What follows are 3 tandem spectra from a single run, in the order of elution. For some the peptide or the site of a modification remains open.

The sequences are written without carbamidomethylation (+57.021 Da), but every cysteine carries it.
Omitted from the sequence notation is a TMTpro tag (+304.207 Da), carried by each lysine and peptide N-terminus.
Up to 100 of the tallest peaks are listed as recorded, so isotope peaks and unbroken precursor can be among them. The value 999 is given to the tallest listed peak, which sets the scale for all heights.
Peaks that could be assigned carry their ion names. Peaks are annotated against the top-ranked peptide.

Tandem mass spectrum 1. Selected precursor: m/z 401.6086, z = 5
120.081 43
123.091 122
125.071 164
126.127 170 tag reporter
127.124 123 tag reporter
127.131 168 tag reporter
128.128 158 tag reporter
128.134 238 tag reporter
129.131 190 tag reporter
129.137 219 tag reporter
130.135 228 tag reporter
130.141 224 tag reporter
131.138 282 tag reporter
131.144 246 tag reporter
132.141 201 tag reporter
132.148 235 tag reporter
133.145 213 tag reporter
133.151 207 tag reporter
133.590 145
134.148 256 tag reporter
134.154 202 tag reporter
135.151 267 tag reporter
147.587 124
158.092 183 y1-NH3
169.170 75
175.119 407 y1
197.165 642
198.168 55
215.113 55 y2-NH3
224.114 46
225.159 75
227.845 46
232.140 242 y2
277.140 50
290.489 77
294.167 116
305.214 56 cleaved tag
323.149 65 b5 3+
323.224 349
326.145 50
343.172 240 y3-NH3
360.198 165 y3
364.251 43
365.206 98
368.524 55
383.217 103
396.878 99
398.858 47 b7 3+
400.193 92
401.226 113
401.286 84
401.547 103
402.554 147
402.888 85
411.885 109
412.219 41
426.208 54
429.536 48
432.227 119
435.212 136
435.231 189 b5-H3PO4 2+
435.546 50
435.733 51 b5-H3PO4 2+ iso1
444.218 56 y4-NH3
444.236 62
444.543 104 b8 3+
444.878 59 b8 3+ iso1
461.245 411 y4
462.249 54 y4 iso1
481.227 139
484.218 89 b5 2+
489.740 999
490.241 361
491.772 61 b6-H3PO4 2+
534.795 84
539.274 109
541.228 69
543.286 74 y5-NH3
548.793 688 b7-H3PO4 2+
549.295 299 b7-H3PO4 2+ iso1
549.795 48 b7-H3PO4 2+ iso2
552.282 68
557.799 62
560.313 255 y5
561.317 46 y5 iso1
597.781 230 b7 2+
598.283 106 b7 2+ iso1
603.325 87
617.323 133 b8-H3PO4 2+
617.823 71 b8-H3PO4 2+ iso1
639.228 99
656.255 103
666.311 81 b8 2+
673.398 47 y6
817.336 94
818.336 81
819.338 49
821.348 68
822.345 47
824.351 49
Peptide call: RHSS[+79.9663]DINHLVTQGR
Assignment confidence: 50%
Also possible: RHS[+79.9663]SDINHLVTQGR, probability 45%

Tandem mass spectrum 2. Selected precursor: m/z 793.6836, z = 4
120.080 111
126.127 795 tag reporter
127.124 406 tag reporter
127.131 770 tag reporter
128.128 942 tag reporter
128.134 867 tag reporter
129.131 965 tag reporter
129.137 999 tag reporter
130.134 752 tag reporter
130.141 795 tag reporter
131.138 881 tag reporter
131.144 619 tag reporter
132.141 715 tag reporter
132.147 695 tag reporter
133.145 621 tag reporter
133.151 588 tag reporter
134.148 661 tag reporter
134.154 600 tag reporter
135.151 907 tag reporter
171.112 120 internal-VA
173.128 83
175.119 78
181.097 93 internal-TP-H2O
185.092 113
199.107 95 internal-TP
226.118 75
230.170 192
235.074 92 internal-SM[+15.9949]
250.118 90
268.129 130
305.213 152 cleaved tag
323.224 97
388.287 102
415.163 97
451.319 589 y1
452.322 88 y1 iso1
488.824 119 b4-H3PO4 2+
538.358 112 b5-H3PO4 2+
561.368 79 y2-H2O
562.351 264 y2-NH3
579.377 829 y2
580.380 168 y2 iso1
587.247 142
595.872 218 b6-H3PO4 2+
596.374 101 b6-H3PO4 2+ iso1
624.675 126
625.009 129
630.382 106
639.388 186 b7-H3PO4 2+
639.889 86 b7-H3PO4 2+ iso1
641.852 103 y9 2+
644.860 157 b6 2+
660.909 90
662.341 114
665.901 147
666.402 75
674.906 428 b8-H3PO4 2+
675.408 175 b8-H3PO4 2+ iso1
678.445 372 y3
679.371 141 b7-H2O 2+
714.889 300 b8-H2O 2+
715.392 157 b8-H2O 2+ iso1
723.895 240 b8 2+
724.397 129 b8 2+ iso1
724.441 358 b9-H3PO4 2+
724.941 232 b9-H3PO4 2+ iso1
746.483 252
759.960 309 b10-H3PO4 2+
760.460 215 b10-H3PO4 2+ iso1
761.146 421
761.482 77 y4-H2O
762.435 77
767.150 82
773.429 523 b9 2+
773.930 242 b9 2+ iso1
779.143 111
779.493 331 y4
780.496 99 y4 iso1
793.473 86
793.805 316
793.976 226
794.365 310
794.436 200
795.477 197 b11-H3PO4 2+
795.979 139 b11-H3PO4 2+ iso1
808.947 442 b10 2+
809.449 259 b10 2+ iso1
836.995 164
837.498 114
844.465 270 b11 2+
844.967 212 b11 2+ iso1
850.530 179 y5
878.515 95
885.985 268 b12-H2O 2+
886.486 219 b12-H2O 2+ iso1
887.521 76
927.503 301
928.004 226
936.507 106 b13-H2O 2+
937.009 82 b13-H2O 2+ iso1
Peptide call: KVAS[+79.9663]VDSAVAATTPTSM[+15.9949]ATVQK
Assignment confidence: 99%

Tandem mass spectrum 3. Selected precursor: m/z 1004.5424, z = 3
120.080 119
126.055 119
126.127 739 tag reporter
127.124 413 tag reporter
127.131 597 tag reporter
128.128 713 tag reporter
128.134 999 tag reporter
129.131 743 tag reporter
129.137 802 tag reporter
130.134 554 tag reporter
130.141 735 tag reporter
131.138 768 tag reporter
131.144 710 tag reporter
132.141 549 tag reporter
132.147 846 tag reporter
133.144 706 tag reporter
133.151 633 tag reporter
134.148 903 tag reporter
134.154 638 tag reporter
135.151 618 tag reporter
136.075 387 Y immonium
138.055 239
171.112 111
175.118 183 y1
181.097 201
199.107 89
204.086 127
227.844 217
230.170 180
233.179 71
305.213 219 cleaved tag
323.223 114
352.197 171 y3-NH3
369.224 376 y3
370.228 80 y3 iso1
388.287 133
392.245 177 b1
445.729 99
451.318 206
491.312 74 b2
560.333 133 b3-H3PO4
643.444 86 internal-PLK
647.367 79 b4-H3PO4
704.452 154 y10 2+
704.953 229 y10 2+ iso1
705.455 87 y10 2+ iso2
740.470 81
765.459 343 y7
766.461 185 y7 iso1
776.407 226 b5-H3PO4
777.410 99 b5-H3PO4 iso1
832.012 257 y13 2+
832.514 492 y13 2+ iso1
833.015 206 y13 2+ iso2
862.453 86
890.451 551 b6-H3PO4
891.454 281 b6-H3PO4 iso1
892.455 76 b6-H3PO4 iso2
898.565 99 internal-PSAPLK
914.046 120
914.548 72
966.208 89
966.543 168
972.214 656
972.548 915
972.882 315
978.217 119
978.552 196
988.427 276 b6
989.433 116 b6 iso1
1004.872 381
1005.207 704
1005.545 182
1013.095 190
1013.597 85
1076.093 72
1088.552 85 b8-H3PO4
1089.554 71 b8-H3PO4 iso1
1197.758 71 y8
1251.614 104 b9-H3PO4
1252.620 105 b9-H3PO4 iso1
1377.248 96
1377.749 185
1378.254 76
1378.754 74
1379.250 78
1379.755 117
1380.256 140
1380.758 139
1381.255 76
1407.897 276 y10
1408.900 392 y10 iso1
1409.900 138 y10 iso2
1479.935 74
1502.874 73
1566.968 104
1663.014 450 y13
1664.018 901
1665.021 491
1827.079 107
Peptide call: SVS[+79.9663]SENPTYPSAPLKPVTVPPR
Assignment confidence: 80%
Also possible: SVSS[+79.9663]ENPTYPSAPLKPVTVPPR, probability 20%

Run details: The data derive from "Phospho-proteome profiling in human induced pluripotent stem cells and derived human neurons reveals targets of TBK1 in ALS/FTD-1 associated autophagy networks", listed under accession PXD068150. Sampled organism(s): Homo sapiens. Sample details: method: TMTpro 18-plex, Orbitrap HCD MS2. The peptides come from proteins digested with trypsin. These are HCD spectra.